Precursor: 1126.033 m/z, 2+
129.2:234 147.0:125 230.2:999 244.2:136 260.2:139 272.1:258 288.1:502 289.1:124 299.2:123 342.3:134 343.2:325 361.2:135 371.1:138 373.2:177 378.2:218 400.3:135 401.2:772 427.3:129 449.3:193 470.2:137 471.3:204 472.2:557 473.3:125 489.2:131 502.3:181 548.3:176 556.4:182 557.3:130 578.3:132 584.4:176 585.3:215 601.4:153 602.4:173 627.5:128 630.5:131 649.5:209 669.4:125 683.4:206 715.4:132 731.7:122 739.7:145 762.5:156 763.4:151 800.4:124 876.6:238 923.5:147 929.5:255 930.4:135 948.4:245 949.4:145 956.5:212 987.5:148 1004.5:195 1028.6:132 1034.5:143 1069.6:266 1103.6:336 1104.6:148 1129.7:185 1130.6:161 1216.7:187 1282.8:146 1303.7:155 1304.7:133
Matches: {"[Carbamidomethyl]-DDLFNTNASIVQNLAEAC[Carbamidomethyl]AK": "70%"}
Peak identities:
147.0  y1
378.2  y3
449.3  y4
578.3  y5
762.5  y7
876.6  y8
1004.5  y9
1103.6  y10
1216.7  y11
1303.7  y12
288.1  b2
401.2  b3
548.3  b4
763.4  b6
948.4  b8
129.2  y1-H2O
361.2  y3-NH3
987.5  y9-NH3
260.2  a2
373.2  a3
949.4  b8+i
1104.6  y10+i
1304.7  y12+i

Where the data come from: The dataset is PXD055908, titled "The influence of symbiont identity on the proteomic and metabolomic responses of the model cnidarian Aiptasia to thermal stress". Taxonomy: Exaiptasia diaphana. The sample: material: host tissue fraction (symbionts removed). enzyme=trypsin. Instrument and fragmentation method: Orbitrap Fusion Lumos, HCD. Expect fragment mass errors of up to 0.5 m/z.